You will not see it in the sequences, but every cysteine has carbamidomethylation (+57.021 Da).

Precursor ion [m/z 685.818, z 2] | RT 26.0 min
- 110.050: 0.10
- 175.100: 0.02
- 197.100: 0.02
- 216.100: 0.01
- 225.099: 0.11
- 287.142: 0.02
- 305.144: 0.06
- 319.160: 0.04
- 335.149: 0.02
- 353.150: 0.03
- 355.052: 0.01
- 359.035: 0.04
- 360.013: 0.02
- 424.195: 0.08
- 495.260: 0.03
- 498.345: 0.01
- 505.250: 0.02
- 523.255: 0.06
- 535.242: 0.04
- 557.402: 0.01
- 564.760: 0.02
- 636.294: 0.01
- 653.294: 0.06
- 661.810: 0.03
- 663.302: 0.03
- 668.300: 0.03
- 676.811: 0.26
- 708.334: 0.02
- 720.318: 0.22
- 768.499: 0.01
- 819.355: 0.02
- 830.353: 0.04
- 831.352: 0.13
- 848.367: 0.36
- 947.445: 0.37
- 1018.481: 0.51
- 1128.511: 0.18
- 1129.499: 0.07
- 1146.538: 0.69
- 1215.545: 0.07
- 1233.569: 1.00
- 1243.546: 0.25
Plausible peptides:
1. HSQAVQGQSEGSR: near certain
Modifications: none | Molecular formula: C53H87N21O22 | Matched intensity: 70% | Organism: Homo sapiens
Assigned peaks: y5 535.242; y6 663.302; y7 720.318; y9 947.445; y10 1018.481; y11 1146.538; y12 1233.569; b2 225.099; b3 353.150; b4 424.195; b5 523.255; b7 708.334; y8-NH3 831.352; b5-H2O 505.250; a2 197.100; a5 495.260; precursor-H2O++ 676.811

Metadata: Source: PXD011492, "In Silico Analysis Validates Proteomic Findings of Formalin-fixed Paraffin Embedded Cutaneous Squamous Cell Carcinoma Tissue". The sample comes from Homo sapiens. The study profiles the proteome of cutaneous squamous cell carcinoma against normal skin using formalin-fixed paraffin-embedded, laser-capture microdissected tissue. Tumor and matched normal skin from the same patients were analysed by label-free LC-MS/MS, and the altered proteins were checked against public protein and gene expression databases. Digestion: trypsin. Measurements were performed with LTQ Orbitrap as the instrument.